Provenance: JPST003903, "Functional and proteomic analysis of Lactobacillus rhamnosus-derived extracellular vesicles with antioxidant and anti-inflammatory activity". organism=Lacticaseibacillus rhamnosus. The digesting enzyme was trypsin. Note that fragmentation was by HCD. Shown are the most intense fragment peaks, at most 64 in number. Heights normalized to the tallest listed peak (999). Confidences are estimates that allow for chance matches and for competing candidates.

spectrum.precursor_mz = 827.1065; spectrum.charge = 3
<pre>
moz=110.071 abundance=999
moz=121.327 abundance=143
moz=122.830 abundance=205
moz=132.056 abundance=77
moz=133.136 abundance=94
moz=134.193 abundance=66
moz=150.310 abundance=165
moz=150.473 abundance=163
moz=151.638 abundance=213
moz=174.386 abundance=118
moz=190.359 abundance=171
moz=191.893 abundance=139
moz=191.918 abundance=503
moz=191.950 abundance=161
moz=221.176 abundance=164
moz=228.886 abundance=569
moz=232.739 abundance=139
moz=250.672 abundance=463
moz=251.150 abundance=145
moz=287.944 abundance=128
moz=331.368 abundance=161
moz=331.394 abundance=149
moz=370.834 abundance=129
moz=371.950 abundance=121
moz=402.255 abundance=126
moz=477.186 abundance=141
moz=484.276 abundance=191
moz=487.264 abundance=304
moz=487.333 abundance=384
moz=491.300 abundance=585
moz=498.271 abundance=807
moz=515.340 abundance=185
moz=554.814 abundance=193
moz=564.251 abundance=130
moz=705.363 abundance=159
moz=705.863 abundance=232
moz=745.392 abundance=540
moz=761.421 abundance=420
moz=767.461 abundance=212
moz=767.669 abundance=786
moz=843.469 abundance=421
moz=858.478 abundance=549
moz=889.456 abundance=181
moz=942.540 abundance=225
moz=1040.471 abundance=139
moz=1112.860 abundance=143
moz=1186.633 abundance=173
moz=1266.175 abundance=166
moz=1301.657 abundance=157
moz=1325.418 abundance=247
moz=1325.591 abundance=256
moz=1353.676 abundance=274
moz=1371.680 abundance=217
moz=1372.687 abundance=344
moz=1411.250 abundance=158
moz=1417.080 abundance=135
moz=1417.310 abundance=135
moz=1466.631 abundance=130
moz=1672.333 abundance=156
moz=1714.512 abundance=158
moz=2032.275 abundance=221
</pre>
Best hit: [TMT6plex]-TAIN[Deamidated]DLHLADDQVSAVVGTPGR, 0.85
Molecular formula: C103[13C]4H176N29[15N]O37
Monoisotopic mass: 2478.2917 Da
Mass error: +2.4 ppm
Intensity explained: 37%
Bonds covered: 10 of 21
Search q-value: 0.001
Neutral mass: 2478.298 Da
Order taken from the database: T1-A2, N4-D5, A9-D11, S14-V17, G18-R22
Assigned peaks: 110.071 -> imm(H); 402.255 -> b2; 487.264 -> y5; 498.271 -> b7++; 515.340 -> b3; 554.814 -> b8++; 705.363 -> b11++; 705.863 -> b11++ 13C; 745.392 -> b5; 843.469 -> y9; 858.478 -> b6; 889.456 -> b15-NH3++; 942.540 -> y10; 1353.676 -> y14-H2O; 1371.680 -> y14; 1372.687 -> y14 13C